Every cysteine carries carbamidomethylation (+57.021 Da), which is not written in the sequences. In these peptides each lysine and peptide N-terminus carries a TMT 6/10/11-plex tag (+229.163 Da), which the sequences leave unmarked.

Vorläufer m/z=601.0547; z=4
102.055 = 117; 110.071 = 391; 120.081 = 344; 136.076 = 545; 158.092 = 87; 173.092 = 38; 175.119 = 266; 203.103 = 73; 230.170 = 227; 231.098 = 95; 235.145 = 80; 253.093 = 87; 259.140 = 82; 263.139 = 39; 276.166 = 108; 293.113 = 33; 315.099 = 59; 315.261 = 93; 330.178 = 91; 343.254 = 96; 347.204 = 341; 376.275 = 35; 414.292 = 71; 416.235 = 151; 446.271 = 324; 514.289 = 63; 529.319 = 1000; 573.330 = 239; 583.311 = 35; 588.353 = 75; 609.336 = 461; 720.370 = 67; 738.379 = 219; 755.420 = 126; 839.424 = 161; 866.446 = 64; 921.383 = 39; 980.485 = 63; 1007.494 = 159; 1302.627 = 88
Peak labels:
* 175.119 = y_1
* 276.166 = y_2
* 347.204 = y_3
* 446.271 = y_4
* 609.336 = y_5
* 738.379 = y_6
* 839.424 = y_7
* 343.254 = b_1
* 414.292 = b_2
* 529.319 = b_3
* 755.420 = b_5
* 1007.494 = b_7
* 1302.627 = b_10
* 158.092 = y_1-NH3
* 259.140 = y_2-NH3
* 330.178 = y_3-NH3
* 720.370 = y_6-H2O
* 315.261 = a_1
* 173.092 = internal AT
* 203.103 = internal TE-CO
* 231.098 = internal TE
* 235.145 = internal YV-CO
* 253.093 = internal HD
* 263.139 = internal YV
* 293.113 = internal EY
* 102.055 = imm E
* 110.071 = imm H
* 120.081 = imm F
* 136.076 = imm Y
* 230.170 = whole tag
Likeliest peptide: IADPEHDHTGFLTEYVATR
How sure: 99%
Chemical formula: C104[13C]4H162N27[15N]O34
Error: -0.7 ppm
Explained intensity: 88%
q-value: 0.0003
Protein: Mitogen-activated protein kinase 3 (MAPK3, P27361)
Protein's organism: Homo sapiens
Order taken from the database: P4-E5, H6-D7, H8-G10, F11-L12

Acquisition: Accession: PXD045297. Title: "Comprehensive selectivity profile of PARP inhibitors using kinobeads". Derived from Homo sapiens. Sample conditions: material: lysate mix of HEK293, K-562, HepG2 cells and placenta; method: kinobeads pull-down, TMT labelled. The digestion used trypsin.